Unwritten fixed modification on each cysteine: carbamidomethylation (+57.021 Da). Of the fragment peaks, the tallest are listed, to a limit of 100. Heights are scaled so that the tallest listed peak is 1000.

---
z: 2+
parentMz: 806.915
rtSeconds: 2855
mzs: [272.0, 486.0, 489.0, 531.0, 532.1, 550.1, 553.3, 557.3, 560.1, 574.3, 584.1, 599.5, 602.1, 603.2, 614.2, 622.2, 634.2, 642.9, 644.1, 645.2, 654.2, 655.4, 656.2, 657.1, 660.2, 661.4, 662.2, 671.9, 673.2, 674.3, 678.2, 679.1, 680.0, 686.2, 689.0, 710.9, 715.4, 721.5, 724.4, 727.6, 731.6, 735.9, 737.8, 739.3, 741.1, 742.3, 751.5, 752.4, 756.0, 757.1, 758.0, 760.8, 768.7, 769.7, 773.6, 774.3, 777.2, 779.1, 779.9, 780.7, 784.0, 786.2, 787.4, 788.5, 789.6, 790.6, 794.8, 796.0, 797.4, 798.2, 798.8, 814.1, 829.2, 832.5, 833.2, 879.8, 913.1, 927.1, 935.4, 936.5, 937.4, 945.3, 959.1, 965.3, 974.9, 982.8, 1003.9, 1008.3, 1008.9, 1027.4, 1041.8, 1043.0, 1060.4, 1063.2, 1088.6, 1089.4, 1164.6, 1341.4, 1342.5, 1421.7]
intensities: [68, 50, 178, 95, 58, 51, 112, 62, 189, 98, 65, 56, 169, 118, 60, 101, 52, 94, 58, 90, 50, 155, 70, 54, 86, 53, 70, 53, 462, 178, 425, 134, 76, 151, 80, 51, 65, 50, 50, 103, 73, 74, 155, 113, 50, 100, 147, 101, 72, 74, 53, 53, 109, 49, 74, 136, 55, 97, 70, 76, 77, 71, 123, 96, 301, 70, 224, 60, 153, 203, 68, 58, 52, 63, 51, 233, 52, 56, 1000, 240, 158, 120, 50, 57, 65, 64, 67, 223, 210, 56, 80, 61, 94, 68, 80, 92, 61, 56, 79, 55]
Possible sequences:
1. VAMM(ox)TQPPSTPALPR (70%)
2. VAM(ox)MTQPPSTPALPR (25%)
Precursor neutral mass: 1611.815 Da
Peak identities (best match): {"b(5)": 550.1, "y(5)": 553.3, "b(6)-H2O": 660.2, "b(6)": 678.2, "b(6) isotope": 679.1, "y(7)-NH3": 724.4, "p-H2O++": 798.2, "y(9)": 935.4, "y(9) isotope": 936.5, "b(10)": 1060.4, "y(11)": 1164.6, "b(14)-NH3": 1421.7}

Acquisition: Peptides were generated by digestion with trypsin. The experiment used CID for fragmentation. Low-resolution MS/MS; allow 0.5 m/z on fragment masses.